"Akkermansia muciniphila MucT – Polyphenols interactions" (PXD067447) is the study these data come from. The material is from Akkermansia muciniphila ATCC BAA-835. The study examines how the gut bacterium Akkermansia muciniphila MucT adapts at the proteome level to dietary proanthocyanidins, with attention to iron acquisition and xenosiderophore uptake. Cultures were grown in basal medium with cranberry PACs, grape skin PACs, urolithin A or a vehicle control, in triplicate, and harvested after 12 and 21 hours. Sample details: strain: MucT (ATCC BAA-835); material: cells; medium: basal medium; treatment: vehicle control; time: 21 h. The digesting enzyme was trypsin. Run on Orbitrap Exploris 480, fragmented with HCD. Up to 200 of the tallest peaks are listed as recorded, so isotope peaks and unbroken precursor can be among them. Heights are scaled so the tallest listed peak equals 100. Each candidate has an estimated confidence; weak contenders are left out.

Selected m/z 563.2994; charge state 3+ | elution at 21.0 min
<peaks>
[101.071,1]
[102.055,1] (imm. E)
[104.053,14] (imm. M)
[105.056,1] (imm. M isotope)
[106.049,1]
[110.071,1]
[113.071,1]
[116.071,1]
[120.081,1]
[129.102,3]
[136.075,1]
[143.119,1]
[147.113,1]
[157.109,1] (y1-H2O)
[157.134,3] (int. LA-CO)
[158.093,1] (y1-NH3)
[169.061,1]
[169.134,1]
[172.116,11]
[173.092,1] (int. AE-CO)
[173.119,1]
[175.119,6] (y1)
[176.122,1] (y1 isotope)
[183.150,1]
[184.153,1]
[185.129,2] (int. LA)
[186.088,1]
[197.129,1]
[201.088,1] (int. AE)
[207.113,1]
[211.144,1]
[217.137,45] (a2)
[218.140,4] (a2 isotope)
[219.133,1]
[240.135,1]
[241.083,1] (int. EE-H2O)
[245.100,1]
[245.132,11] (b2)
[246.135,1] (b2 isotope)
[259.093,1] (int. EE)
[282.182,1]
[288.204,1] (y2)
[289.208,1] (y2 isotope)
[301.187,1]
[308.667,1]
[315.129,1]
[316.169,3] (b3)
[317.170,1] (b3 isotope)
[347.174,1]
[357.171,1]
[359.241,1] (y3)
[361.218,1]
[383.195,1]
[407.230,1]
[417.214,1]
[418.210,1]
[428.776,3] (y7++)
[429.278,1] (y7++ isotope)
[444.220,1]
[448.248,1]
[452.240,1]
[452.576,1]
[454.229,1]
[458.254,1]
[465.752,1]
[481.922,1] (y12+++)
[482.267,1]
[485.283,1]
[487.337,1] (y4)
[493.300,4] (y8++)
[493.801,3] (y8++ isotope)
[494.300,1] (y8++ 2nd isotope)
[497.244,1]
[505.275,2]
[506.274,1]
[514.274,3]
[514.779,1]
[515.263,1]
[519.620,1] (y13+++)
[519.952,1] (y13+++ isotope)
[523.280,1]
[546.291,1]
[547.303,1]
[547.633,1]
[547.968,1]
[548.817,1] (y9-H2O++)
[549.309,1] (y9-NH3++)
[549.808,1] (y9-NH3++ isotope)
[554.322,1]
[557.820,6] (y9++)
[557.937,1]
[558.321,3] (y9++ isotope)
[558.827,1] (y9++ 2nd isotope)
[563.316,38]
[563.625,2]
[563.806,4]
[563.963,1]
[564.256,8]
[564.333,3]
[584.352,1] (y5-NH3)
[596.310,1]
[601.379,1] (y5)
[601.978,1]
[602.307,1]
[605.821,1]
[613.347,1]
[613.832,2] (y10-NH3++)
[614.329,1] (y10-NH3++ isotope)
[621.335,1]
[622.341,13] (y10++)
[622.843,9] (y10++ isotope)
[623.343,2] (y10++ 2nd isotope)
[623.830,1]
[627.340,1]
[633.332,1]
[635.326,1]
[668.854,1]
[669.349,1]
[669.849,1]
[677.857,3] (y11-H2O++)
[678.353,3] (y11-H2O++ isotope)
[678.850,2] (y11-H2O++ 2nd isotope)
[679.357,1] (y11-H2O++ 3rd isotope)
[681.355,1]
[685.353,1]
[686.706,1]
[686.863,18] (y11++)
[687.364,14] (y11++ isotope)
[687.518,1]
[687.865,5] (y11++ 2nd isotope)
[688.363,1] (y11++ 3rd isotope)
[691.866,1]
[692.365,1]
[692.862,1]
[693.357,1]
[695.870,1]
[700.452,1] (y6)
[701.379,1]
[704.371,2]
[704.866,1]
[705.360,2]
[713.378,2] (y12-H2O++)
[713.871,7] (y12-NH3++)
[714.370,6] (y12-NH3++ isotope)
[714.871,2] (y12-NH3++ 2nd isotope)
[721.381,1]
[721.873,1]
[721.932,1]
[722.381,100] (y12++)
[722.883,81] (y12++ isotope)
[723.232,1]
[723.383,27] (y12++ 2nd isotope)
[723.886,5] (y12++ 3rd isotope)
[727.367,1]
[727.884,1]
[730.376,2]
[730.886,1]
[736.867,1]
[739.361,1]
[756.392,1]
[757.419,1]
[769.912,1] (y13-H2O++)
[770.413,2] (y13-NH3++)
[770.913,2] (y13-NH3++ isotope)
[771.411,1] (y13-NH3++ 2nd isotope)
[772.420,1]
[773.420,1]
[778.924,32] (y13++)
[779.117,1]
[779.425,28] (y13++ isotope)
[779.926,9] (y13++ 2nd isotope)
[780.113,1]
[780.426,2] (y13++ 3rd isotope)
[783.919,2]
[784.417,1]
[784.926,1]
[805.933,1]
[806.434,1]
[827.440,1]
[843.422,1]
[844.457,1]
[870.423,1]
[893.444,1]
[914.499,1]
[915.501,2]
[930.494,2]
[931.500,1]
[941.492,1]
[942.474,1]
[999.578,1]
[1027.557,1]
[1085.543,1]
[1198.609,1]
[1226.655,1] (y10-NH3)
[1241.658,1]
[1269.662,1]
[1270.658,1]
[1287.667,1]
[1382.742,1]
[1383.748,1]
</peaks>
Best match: MLAEEEERVNKALR (99%)
Formula: C70H122N22O24S
Precursor error: +2.4 ppm
Share of listed intensity explained: 77%
Protein match: HlyD family efflux transporter periplasmic adaptor subunit (Amuc_0694, B2UPZ6)
Taxon: Akkermansia muciniphila
Precursor neutral mass: 1686.876 Da